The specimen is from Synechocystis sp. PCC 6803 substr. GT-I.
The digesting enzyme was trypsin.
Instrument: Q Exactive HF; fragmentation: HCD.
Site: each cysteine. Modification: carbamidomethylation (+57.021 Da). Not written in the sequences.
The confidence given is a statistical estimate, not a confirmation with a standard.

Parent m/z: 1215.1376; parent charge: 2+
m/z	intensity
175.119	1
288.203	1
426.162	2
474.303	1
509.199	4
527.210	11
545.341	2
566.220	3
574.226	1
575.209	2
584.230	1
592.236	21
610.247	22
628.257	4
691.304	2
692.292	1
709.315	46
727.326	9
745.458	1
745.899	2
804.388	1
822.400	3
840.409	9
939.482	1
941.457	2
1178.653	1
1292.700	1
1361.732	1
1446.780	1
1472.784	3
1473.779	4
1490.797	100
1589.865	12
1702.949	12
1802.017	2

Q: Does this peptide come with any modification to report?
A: Yes. Modification list: cyclisation to pyroglutamate on the N-terminus.

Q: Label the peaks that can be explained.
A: y1+ (175.119); y2+ (288.203); y4+ (474.303); y5+ (545.341); y7+ (745.458); y11+ (1178.653); y12+ (1292.700); y14+ (1490.797); y14++ (745.899); y15+ (1589.865); y16+ (1702.949); y17+ (1802.017); b4+ (426.162); b5+ (527.210); b6+ (628.257); b7+ (727.326); b8+ (840.409); b9+ (939.482); y14-H2O+ (1472.784); y14-NH3+ (1473.779); b5-H2O+ (509.199); b6-H2O+ (610.247); b7-H2O+ (709.315); b8-H2O+ (822.400)

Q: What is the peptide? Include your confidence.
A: (pyro)-QAENTTVLVPTNTNFATVASVLR
Estimated confidence: secure, 99%
Other contenders: none in contention